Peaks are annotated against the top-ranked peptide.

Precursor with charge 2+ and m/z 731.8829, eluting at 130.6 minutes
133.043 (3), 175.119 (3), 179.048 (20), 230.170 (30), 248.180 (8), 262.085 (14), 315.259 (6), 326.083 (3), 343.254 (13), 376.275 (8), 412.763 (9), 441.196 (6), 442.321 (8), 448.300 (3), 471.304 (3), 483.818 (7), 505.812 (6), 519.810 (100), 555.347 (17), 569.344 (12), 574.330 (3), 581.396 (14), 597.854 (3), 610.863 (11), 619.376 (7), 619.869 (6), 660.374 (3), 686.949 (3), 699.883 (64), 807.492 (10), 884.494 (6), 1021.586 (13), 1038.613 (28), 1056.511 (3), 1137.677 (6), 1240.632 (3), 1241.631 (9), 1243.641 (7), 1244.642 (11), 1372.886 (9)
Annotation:
m/z 179.05: y1+ +C[Carbamidomethyl]
m/z 326.08: y2+ +M[Oxidation]
m/z 343.25: b1+ +[TMT6plex]-L
m/z 442.32: b2+ +V
m/z 412.76: b5++ +RPE
m/z 1038.61: b7+ +VD
m/z 519.81: b7++
m/z 1137.68: b8+ +V
m/z 569.34: b8++
m/z 262.09: y2-CH4SO+
m/z 1056.51: y9-CH4SO+
m/z 581.40: b3-NH3+
m/z 807.49: b5-NH3+
m/z 1021.59: b7-NH3+
m/z 315.26: a1+
m/z 699.88: precursor-CH4SO++
m/z 441.20: internal-PEVD
m/z 133.04: imm C(cam)
m/z 230.17: tag ion
ID: [TMT6plex]-LVRPEVDVM[Oxidation]C[Carbamidomethyl] (0.99)
Modified residues: a TMT 6/10/11-plex tag on the N-terminus, oxidation on M9 and carbamidomethylation on C10
Formula: C59[13C]4H108N15[15N]O19S2
Theoretical neutral mass: 1461.7523 Da
Protein: Albumin (ALB, P02768)
Location: 139-148
Measured neutral mass: 1461.751 Da
Cleavage: one end was not made by the enzyme
Order taken from the database: R3-E5, V6-D7

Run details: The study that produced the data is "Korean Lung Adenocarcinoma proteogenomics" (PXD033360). Material from Homo sapiens was analysed. The sample: material: lung tissue; clinical group: never-smoker lung adenocarcinoma without EGFR or ALK alteration; extract: tryptic peptides, high-pH reversed-phase fraction, global proteome; fraction: 14. Proteins were proteolysed with trypsin. Run on Q Exactive, fragmented with HCD.